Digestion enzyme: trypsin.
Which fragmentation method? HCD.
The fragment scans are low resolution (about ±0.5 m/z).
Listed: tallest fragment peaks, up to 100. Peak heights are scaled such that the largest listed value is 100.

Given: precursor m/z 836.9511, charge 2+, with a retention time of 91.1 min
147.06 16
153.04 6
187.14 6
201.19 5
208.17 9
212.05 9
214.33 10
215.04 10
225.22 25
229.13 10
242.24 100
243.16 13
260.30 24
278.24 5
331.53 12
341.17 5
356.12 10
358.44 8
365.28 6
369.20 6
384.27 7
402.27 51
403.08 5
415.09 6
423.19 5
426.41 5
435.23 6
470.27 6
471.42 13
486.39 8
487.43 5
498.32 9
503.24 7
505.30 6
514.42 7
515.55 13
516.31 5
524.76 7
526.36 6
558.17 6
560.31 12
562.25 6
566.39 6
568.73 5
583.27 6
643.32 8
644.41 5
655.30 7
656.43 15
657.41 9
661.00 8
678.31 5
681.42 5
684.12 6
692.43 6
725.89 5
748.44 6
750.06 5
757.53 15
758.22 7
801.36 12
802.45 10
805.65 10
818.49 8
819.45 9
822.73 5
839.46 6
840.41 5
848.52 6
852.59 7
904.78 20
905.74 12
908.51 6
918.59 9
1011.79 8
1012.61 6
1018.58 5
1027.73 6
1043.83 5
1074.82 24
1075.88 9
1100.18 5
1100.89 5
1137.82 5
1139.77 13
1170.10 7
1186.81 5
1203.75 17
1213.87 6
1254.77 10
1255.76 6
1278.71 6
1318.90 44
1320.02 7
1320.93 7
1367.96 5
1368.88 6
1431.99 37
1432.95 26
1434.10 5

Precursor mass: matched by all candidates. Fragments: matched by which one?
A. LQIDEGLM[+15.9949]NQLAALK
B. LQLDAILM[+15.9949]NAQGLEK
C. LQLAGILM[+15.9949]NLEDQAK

A, namely LQIDEGLM[+15.9949]NQLAALK. b and y ions that find a matching peak: 15 for A, 7 for B and 5 for C.

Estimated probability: 99%
Annotation: y1 at 147.06 | a2 at 214.33 | b2-17 at 225.22 | b2 at 242.24 | y2 at 260.30 | y3 at 331.53 | y4-18 at 384.27 | y4 at 402.27 | y4 isotope at 403.08 | b4 at 470.27 | y5-17 at 498.32 | y5 at 515.55 | y6 at 643.32 | b6 at 656.43 | b6 isotope at 657.41 | y7 at 757.53 | y8 at 904.78 | y8 isotope at 905.74 | y10 at 1074.82 | y10 isotope at 1075.88 | y11-17 at 1186.81 | y11 at 1203.75 | b11-17 at 1254.77 | b11-17 isotope at 1255.76 | y12 at 1318.90 | y12 isotope at 1320.02 | y13 at 1431.99 | y13 isotope at 1432.95